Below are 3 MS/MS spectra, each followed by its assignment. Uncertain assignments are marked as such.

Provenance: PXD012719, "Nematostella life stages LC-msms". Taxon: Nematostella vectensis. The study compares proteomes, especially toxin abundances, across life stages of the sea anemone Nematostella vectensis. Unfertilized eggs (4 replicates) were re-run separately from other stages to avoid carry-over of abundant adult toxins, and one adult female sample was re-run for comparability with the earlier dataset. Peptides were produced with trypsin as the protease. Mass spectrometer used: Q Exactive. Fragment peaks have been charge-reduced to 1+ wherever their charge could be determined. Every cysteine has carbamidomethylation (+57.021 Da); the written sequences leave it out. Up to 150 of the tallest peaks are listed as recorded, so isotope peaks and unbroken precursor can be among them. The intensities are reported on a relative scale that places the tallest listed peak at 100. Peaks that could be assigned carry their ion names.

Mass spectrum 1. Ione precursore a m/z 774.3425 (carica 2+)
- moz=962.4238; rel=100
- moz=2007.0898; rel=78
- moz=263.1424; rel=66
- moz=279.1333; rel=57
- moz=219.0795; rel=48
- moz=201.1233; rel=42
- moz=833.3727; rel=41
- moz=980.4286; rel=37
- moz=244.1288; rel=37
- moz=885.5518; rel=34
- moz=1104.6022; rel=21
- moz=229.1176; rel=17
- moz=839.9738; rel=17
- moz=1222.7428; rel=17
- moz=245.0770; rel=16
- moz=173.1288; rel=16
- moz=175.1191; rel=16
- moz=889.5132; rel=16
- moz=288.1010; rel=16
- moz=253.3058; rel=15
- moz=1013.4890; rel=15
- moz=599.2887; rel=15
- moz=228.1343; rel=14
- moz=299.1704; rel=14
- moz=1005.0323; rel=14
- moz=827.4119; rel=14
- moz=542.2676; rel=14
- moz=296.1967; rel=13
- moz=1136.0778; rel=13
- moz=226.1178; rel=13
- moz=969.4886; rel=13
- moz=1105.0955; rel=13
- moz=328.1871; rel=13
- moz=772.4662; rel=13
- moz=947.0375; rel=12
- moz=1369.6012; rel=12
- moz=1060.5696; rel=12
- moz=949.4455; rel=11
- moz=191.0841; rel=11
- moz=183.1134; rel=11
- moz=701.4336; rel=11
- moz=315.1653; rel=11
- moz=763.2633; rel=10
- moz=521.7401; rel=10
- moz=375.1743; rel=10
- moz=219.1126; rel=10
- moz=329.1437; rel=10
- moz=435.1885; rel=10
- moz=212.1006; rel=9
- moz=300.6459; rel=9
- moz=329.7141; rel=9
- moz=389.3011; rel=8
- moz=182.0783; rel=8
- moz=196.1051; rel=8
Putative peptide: no reliable match
Measured neutral mass: 1546.670 Da

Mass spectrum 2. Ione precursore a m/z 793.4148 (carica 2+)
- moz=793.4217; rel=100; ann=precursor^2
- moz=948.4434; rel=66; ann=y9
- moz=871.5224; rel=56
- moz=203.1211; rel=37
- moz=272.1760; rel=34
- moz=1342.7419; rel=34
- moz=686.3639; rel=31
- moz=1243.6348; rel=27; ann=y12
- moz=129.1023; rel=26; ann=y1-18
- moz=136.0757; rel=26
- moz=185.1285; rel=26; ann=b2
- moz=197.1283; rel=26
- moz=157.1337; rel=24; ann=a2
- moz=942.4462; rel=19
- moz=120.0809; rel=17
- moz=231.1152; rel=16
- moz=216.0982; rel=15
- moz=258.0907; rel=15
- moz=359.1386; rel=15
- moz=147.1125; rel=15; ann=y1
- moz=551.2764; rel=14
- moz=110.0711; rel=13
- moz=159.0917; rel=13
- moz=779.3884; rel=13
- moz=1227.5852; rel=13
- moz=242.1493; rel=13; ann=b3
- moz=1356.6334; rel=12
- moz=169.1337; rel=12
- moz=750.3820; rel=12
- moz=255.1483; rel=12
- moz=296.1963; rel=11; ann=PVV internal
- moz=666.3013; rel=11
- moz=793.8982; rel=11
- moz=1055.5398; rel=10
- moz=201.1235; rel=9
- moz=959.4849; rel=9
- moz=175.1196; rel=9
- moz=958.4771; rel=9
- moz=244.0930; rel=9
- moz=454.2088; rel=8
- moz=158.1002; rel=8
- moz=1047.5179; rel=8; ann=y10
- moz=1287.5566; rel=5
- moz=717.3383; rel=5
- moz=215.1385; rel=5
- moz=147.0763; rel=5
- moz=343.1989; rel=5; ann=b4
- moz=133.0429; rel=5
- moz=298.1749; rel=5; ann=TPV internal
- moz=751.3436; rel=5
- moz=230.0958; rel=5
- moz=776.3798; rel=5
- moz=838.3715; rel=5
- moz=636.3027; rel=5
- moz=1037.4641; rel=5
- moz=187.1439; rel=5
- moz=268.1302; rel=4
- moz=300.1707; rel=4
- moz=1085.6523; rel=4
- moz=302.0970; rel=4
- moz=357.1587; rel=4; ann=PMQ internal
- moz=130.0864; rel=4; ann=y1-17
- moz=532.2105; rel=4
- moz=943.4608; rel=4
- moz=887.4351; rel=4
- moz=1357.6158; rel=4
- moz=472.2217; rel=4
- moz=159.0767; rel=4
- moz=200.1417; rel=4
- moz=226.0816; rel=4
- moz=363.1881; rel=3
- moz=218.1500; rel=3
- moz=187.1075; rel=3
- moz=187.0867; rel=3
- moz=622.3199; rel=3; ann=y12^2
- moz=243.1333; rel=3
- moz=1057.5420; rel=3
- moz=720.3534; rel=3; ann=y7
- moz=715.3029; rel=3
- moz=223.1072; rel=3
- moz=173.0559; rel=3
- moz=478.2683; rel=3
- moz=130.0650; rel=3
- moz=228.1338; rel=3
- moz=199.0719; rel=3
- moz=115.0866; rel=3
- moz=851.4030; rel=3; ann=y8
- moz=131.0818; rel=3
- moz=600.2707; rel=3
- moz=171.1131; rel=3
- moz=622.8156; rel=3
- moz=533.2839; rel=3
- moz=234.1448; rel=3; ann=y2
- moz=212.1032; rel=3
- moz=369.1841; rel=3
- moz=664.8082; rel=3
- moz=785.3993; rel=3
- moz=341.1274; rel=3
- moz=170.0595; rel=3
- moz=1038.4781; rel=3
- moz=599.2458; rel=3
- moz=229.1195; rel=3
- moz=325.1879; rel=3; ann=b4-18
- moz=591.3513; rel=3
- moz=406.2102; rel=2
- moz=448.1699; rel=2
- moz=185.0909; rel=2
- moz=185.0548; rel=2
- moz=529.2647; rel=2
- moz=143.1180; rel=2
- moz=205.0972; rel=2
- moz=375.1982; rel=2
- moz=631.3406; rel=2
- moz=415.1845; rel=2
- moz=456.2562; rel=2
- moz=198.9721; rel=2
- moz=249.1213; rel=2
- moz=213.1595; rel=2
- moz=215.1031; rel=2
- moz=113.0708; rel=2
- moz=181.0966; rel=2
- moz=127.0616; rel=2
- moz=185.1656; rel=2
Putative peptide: AIGTPVVPMQSVGDSK
Confidence: 95%
PTMs: none
Monoisotopic mass: 1584.8181 Da
Bonds covered: 9 of 15
Measured neutral mass: 1584.815 Da

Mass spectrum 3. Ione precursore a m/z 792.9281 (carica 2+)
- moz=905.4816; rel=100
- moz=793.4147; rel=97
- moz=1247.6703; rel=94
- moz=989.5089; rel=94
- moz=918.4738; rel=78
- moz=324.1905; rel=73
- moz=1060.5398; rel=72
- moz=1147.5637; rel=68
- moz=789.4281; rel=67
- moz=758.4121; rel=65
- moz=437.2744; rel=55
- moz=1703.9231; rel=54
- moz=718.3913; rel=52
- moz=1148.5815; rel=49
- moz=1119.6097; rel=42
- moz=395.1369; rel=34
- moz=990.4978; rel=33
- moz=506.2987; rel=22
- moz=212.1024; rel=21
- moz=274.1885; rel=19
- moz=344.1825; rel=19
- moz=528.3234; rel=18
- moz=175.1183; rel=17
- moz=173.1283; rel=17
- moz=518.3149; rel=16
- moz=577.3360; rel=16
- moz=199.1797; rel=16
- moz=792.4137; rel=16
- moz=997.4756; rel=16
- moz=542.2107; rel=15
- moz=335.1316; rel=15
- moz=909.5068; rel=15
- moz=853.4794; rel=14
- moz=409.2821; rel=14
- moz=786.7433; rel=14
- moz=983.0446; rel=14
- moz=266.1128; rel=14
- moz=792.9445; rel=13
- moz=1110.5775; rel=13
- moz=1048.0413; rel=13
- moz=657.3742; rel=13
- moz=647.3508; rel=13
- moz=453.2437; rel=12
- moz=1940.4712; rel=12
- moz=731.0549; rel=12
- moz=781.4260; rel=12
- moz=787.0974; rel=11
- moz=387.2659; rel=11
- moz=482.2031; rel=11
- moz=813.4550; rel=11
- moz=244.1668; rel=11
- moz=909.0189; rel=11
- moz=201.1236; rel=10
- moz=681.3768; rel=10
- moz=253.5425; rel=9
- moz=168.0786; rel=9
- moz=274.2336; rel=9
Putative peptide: no peptide assigned
Measured neutral mass: 1583.842 Da